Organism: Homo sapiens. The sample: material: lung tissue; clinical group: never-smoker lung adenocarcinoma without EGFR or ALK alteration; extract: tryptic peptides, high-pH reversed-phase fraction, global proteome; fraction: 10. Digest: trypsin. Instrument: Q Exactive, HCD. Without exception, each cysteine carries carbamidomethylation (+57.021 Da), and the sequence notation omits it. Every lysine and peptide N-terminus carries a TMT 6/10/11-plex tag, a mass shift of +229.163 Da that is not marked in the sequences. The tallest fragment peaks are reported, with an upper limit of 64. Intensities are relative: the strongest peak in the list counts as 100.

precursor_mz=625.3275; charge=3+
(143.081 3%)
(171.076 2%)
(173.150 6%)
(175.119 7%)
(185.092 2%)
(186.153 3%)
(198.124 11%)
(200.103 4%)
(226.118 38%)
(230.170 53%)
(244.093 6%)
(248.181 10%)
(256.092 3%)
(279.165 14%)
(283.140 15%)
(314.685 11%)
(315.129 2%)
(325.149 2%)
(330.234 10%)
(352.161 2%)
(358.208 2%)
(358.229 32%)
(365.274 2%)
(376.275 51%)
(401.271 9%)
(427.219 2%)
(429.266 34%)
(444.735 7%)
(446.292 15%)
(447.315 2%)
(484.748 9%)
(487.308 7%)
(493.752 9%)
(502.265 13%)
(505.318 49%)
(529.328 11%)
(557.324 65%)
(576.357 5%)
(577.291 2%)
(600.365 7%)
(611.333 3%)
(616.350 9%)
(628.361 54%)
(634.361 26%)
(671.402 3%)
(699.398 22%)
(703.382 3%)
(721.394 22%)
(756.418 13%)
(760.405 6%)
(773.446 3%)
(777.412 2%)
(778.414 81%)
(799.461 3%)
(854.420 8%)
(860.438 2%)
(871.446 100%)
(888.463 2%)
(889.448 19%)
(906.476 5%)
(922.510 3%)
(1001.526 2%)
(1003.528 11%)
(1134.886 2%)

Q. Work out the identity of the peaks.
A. 143.081 [int AA], 198.124 [int PQ-CO], 200.103 [int AQ], 226.118 [int PQ], 230.170 [intact tag], 244.093 [int AGD], 283.140 [int PQG], 315.129 [int AAGD], 330.234 [a1], 358.229 [b1], 376.275 [y1], 401.271 [a2], 429.266 [b2], 444.735 [y6-H2O++], 487.308 [y2-H2O], 493.752 [y7-NH3++], 502.265 [y7++], 505.318 [y2], 529.328 [a3], 557.324 [b3], 600.365 [a4], 611.333 [b4-NH3], 616.350 [y3-H2O], 628.361 [b4], 634.361 [y3], 671.402 [a5], 699.398 [b5], 703.382 [y4-H2O], 721.394 [y4], 756.418 [b6], 760.405 [y5-H2O], 778.414 [y5], 854.420 [b7-NH3], 871.446 [b7], 888.463 [y6-H2O], 889.448 [y6-NH3], 906.476 [y6], 1003.528 [y7]

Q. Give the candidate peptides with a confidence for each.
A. QAQAAGDPQGSEEK (prob. 99%)

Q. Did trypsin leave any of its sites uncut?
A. The peptide contains none.

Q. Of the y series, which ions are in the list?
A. y1, y2, y3, y4, y5, y6 and y7.

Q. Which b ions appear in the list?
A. b1, b2, b3, b4, b5, b6 and b7.